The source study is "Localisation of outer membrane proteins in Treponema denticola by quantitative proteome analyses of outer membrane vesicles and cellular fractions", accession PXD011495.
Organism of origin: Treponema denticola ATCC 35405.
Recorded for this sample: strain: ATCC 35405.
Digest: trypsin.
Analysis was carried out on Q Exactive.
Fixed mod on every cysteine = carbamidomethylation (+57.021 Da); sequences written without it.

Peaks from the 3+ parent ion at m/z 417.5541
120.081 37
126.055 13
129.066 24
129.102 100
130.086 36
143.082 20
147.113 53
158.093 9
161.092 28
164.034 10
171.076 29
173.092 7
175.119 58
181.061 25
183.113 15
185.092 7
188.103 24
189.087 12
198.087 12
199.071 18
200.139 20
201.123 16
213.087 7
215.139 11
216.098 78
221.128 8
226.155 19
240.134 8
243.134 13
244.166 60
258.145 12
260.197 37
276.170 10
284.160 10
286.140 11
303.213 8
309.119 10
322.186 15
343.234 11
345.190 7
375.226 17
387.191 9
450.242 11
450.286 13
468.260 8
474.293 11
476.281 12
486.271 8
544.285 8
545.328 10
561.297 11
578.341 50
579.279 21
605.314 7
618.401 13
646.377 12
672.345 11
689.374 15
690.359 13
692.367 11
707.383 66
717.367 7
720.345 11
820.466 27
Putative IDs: {"SQTNIEQFRK": 0.99}
Formula: C53H87N17O18; Monoisotopic mass: 1249.6415 Da; Precursor mass error: -0.8 ppm; Bond coverage: 7 of 9; Species: Treponema denticola; Measured neutral mass: 1249.640 Da; Residues whose order the peaks leave open: S1-Q2, T3-N4
Matched peaks: {"147.113": "y1", "303.213": "y2", "450.286": "y3", "578.341": "y4", "707.383": "y5", "820.466": "y6", "216.098": "b2", "129.102": "y1-H2O", "130.086": "y1-NH3", "689.374": "y5-H2O", "690.359": "y5-NH3", "345.190": "y5-H2O 2+", "198.087": "b2-H2O", "199.071": "b2-NH3", "188.103": "a2", "120.081": "F immonium"}